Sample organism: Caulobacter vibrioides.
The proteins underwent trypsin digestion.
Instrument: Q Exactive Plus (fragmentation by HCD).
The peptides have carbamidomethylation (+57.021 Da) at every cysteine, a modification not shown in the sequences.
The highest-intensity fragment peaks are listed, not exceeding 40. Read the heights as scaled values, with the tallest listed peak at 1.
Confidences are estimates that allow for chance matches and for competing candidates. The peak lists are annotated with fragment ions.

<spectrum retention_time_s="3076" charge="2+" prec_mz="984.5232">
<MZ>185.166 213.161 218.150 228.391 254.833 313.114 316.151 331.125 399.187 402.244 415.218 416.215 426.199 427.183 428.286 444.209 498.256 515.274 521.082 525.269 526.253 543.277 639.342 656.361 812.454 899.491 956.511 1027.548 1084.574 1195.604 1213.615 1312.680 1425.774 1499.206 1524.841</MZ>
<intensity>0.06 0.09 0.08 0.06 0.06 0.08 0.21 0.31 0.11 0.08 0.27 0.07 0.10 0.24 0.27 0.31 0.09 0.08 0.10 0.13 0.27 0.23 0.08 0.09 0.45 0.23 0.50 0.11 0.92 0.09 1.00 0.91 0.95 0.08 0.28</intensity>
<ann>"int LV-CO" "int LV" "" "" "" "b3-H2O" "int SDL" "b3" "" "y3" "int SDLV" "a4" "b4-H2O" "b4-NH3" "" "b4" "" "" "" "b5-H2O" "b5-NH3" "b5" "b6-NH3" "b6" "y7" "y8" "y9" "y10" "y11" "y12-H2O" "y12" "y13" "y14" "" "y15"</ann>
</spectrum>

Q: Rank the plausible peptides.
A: QSDLVIVEGAGSPAEINLR
Certainty: near certain
Close rivals: none found

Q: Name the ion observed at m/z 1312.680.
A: At m/z 1312.680 the ion is y13, which denotes the last 13 residues (VEGAGSPAEINLR), charge 1+.

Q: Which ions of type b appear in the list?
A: b3, b4, b5 and b6.